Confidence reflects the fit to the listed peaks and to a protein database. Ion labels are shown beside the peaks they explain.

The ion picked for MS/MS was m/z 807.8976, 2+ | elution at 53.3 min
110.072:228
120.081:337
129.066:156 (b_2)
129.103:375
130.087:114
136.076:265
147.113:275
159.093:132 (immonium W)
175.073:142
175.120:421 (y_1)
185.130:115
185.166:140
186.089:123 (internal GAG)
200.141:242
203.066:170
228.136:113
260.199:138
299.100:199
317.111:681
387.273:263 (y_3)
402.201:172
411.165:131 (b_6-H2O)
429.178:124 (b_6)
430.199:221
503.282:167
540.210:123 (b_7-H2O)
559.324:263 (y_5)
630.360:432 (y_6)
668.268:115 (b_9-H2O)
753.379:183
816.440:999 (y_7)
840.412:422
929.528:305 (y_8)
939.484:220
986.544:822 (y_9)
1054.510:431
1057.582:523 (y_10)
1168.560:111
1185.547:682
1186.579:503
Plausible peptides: {"AGAGGDEAGIWAGDLVR": "99%"}
Modifications: none; Share of listed intensity explained: 43%; Bond coverage: 10 of 16; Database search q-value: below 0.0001

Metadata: Proteolysis: trypsin. How were the ions fragmented? By HCD.